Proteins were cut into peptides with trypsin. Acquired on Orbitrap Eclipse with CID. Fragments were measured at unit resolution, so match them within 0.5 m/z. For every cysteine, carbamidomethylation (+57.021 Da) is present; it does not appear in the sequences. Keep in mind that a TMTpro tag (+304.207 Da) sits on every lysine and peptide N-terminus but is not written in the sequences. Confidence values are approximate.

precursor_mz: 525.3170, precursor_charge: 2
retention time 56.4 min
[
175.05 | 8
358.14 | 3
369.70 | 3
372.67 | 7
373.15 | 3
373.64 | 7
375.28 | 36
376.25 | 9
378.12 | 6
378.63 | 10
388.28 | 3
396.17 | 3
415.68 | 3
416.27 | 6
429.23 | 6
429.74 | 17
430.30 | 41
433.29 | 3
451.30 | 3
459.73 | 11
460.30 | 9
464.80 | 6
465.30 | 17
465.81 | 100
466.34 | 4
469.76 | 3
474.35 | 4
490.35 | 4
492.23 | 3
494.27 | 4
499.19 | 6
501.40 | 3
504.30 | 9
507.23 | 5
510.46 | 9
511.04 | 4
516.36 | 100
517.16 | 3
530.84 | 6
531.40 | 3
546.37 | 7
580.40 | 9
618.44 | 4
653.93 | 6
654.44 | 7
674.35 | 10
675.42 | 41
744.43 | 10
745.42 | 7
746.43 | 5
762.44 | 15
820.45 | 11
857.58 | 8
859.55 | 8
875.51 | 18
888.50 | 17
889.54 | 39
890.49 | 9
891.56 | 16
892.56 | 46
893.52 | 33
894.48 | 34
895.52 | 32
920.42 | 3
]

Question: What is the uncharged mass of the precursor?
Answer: 1048.619 Da, i.e. (m/z − 1.00728) × 2.

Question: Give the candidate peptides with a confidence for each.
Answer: AGLESLR (confidence 95%)

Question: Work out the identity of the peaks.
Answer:
516.36 → prec-H2O 2+
675.42 → b4
375.28 → y3
875.51 → b6
762.44 → b5
674.35 → y6
744.43 → b5-H2O
504.30 → y4
376.25 → b1
175.05 → y1
857.58 → b6-H2O
546.37 → b3
358.14 → y3-NH3
433.29 → b2